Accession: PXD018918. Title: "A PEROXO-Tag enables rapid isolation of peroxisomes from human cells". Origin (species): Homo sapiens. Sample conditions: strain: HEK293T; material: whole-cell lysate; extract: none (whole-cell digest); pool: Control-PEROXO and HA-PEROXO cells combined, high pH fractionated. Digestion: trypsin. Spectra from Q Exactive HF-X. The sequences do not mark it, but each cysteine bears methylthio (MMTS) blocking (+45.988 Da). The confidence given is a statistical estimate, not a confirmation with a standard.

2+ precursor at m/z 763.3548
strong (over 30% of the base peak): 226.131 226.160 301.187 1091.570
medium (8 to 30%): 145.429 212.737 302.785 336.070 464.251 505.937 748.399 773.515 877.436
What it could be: {"CADVTLEGQVYPGK": "probable"}
Elemental formula: C65H104N16O22S2
Calculated monoisotopic mass: 1524.6953 Da
Precursor error: -0.1 ppm
Intensity explained: 42%
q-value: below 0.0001
Taxon: Homo sapiens
Stretches of unproven order: C1-D3, T5-L6, G8-V10, P12-K14
Matched peaks:
- y(3), 301.187
- y(4), 464.251
- y(7), 748.399
- y(8), 877.436
- y(10), 1091.570
- b(3), 336.070